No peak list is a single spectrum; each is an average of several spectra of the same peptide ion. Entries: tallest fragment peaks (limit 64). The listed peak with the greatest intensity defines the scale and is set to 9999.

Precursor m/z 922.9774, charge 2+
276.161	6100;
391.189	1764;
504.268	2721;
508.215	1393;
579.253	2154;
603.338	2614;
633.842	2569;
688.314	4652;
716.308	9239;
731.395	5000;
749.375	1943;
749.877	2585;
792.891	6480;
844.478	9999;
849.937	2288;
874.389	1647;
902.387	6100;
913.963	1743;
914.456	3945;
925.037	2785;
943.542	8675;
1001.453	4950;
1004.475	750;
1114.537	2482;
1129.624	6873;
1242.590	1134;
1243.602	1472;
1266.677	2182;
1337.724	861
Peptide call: FLSC[Carbamidomethyl]AHWVLQVLDTR (99%)
Modified residues: carbamidomethylation on C4; Formula: C84H129N23O22S; Order taken from the database: F1-L2, T14-R15
What each peak is: 844.478: y(7); 716.308: b(6); 943.542: y(8); 1129.624: y(9); 792.891: y(13)++; 276.161: y(2); 902.387: b(7); 731.395: y(6); 1001.453: b(8); 688.314: a(6); 914.456: parent-NH3++; 504.268: y(4); 603.338: y(5); 749.877: y(12)++ isotope; 633.842: y(10)++; 1114.537: b(9); 1266.677: y(10); 579.253: b(5); 749.375: y(12)++; 391.189: y(3); 913.963: parent-H2O++; 874.389: a(7); 1243.602: b(10) isotope; 508.215: b(4); 1242.590: b(10); 1337.724: y(11)

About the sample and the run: This sample is of Zea mays origin. The spectra were recorded with CID fragmentation.